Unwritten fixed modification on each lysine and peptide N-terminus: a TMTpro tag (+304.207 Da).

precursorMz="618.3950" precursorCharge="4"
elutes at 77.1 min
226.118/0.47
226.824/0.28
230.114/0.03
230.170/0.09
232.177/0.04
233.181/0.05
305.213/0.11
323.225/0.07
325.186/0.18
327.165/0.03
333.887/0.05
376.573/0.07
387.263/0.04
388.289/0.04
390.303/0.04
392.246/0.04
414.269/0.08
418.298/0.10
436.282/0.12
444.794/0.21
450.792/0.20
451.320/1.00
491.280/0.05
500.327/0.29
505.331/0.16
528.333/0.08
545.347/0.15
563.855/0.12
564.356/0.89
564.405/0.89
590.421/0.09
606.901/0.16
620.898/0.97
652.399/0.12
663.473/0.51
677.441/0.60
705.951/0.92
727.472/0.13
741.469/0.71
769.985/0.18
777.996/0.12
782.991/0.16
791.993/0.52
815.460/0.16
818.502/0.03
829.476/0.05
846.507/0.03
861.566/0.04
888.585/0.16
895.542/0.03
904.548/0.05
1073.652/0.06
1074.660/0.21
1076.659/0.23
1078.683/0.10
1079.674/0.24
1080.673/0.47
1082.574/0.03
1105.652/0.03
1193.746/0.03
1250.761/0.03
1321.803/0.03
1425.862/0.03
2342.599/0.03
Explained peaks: 226.118 [int PQ], 230.114 [int GAT], 305.213 [cleaved tag], 325.186 [int PQV], 327.165 [int TPQ], 436.282 [y5-NH3++], 444.794 [y5++], 450.792 [b2++], 451.320 [y1], 500.327 [b3++], 564.356 [b4++], 564.405 [y2], 620.898 [b5++], 663.473 [y3], 677.441 [b6++], 705.951 [b7++], 741.469 [b8++], 782.991 [b9-H2O++], 791.993 [b9++], 888.585 [y5], 895.542 [b11-H2O++], 904.548 [b11++]
Best hit: YKVQLLGATPQVIK
ID confidence: high, 99%
PTMs: only the fixed ones
Calculated monoisotopic mass: 2469.5505 Da
Matched intensity: 68%
Cleavages seen: 11 of 13
From protein: Carbamoyl-phosphate synthase (carB, Q6MPJ5)
Order not shown by the fragments: Y1-K2, P10-Q11

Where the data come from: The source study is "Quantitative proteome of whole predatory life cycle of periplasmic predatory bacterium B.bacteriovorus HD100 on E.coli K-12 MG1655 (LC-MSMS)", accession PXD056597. The biological material was derived from Bdellovibrio bacteriovorus HD100. Conditions of this sample: strain: HD100 and K-12 MG1655; material: cell pellet; genotype: wild type; medium: Ca/HEPES buffer. The digest was prepared with trypsin. Instrument: Orbitrap Fusion Lumos.